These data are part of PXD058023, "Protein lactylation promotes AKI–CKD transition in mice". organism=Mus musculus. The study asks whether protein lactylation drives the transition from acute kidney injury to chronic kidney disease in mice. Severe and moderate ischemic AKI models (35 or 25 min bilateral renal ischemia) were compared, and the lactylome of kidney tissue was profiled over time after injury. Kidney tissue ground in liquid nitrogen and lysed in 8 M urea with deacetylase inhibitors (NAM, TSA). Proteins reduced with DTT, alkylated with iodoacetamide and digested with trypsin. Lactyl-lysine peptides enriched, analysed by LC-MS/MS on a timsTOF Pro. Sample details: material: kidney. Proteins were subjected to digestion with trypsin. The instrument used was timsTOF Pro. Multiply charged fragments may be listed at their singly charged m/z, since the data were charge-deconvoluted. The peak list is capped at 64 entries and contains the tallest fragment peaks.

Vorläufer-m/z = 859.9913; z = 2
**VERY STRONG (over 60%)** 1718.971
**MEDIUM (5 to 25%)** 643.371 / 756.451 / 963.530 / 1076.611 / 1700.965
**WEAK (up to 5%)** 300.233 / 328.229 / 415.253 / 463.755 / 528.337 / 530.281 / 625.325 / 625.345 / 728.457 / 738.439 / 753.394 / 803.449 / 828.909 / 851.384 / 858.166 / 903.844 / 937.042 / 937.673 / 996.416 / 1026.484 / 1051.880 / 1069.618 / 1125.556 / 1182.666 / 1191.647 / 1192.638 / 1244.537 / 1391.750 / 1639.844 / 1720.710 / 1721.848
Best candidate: IK(hib)SIDLPIQSSLYR
Probability correct: 90%
PTMs: hydroxyisobutyrylation on K2; Theoretical neutral mass: 1717.9614 Da; Mass error: +3.8 ppm; Intensity explained: 84%; Cleavages seen: 8 of 13; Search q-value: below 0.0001; Source protein: Heat shock 70 kDa protein 4L (Hspa4l, P48722); Species: Mus musculus; Observed mass: 1717.968 Da; Order not shown by the fragments: P7-I8, S10-R14
Identified fragments: 300.233 = a2, 328.229 = b2, 415.253 = b3, 528.337 = b4, 530.281 = internal K(hib)SID, 625.325 = y5, 625.345 = b5-H2O, 643.371 = b5, 728.457 = a6, 738.439 = b6-H2O, 753.394 = y6, 756.451 = b6, 803.449 = y13²⁺, 963.530 = y8, 1076.611 = y9, 1191.647 = y10, 1391.750 = y12, 1718.971 = p